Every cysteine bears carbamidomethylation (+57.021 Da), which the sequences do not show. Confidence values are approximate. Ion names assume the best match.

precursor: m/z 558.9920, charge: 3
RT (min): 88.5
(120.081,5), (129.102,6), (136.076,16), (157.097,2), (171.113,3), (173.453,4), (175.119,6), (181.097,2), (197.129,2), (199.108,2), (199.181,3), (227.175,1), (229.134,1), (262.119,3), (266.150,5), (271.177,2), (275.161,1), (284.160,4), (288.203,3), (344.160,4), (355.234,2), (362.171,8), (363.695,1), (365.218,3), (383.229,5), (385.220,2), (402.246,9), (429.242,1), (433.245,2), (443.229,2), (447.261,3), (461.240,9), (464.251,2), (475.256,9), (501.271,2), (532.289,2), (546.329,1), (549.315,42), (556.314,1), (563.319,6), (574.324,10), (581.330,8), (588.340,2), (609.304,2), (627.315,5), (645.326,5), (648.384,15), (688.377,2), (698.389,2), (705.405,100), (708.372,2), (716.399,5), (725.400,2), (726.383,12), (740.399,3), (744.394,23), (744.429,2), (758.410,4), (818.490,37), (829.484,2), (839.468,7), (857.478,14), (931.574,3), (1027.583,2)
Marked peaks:
120.081	F immonium
129.102	internal GV-CO
136.076	Y immonium
157.097	internal GV
171.113	internal LG
175.119	y1
181.097	internal PT-H2O
197.129	b2
199.108	internal PT
199.181	internal IL-CO
227.175	internal IL
262.119	internal FN
266.150	b3-H2O
271.177	y2-NH3
275.161	y4²⁺
284.160	b3
288.203	y2
344.160	internal PTY-H2O
355.234	a4
362.171	internal PTY
365.218	b4-H2O
383.229	b4
385.220	y3-NH3
402.246	y3
447.261	internal YILG
461.240	internal VPTY
475.256	internal PTYI
532.289	y4-NH3
549.315	y4
563.319	b6-H2O
581.330	b6
588.340	internal PTYIL
645.326	internal PSVPTY
648.384	y5
688.377	y6-NH3
705.405	y6
716.399	a7
726.383	b7-H2O
744.394	b7
818.490	y7
829.484	a8
839.468	b8-H2O
857.478	b8
931.574	y8
1027.583	b10
Interpretation: VPSVPTYILGVFNLR
Confidence: confident, 99%
Modifications: none; Chemical formula: C80H127N19O20; Theoretical neutral mass: 1673.9505 Da; Bonds covered: 12 of 14

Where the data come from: Organisms in this study: Sulfurospirillum multivorans and Sulfurospirillum cavolei NBRC 109482. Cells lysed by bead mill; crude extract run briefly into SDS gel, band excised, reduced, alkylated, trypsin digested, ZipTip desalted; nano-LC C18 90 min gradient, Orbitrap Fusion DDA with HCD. Sample details: material: cells; extract: crude extract, short SDS gel cleanup. Proteins were proteolysed with trypsin. Instrument: Orbitrap Fusion (fragmentation by HCD).